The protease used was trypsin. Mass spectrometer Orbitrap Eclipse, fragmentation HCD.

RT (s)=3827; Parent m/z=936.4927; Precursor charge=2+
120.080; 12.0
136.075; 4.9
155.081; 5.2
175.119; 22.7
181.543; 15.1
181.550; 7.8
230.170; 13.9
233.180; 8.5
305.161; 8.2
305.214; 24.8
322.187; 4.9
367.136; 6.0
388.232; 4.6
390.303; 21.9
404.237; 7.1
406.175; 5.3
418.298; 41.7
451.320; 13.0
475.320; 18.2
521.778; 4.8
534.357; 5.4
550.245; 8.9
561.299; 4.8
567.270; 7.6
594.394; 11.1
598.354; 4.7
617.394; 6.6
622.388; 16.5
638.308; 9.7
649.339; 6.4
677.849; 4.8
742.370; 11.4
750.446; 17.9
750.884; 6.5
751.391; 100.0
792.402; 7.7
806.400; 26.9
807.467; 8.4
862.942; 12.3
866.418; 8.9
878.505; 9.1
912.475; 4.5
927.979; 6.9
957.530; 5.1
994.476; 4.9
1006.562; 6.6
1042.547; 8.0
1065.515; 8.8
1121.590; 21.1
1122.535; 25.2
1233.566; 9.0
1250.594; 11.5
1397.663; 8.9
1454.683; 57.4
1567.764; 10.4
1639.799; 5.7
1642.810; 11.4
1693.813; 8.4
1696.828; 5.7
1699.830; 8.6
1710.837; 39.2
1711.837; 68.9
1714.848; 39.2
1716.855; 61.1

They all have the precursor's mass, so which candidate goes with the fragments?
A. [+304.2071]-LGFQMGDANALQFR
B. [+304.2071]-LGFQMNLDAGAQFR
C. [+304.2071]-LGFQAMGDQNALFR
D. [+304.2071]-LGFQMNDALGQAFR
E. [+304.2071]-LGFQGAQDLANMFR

It's E: [+304.2071]-LGFQGAQDLANMFR.

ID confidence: secure, 99%
Assigned peaks: 120.080 -> imm F, 175.119 -> y(1), 305.161 -> y(2)-NH3, 305.214 -> cleaved tag, 322.187 -> y(2), 390.303 -> a(1), 418.298 -> b(1), 475.320 -> b(2), 550.245 -> y(4)-NH3, 567.270 -> y(4), 594.394 -> a(3), 622.388 -> b(3), 638.308 -> y(5), 750.446 -> b(4), 751.391 -> y(6), 807.467 -> b(5), 866.418 -> y(7), 878.505 -> b(6), 927.979 -> p-NH3^2+, 994.476 -> y(8), 1006.562 -> b(7), 1065.515 -> y(9), 1121.590 -> b(8), 1122.535 -> y(10), 1233.566 -> y(11)-NH3, 1250.594 -> y(11), 1397.663 -> y(12), 1454.683 -> y(13)